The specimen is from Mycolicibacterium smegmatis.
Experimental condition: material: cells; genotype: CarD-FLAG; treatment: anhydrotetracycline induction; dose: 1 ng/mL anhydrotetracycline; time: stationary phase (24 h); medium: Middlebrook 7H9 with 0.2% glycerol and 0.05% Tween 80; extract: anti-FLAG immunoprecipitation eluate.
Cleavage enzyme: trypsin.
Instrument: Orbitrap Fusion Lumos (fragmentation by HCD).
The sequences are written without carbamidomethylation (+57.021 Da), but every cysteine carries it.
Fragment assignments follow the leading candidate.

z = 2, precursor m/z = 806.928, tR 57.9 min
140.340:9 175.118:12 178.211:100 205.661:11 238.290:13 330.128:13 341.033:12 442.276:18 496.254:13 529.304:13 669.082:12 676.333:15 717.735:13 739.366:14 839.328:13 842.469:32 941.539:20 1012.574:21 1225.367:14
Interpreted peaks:
175.12: y1
330.13: b3
442.28: y4
529.30: y5
842.47: y8
941.54: y9
1012.57: y10
Peptide matches:
1. EAELSAAVAELSPLGR (0.90)
Modified residues: none
Elemental formula: C69H117N19O25
Organism: Mycolicibacterium smegmatis
Measured neutral mass: 1611.841 Da
Residues the ladder does not order: E1-E3, L4-A6, A9-L11, P13-G15